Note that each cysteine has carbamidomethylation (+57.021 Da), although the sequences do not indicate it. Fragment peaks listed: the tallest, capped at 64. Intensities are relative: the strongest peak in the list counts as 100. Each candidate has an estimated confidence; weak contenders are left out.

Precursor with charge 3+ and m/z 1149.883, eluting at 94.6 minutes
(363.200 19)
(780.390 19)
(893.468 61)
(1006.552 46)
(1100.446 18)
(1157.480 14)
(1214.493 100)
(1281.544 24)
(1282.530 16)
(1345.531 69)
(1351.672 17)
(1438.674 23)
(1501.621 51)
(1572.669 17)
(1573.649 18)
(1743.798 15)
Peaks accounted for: 363.200 y(3) +STR, 1100.446 y(10), 1157.480 y(11) +G, 1214.493 y(12) +G, 1345.531 y(13) +M, 1501.621 y(15) +GV, 1572.669 y(16) +A, 780.390 b(7), 893.468 b(8) +L, 1006.552 b(9) +I, 1351.672 b(12) +TDE
Proposed peptide: ALHTEDLLITDESGPIGLAGVMGGGTTEM[+15.9949]SDSTR (confidence 90%)
Modifications: oxidation on M29
Molecular formula: C142H235N39O56S2
Monoisotopic mass: 3446.6181 Da
Bond coverage: 11 of 33
Measured neutral mass: 3446.627 Da

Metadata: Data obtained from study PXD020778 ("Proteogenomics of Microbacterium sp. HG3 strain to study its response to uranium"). Organism(s): Microbacterium sp. Experimental condition: strain: HG3. For digestion, trypsin was used. Instrument | Q Exactive HF.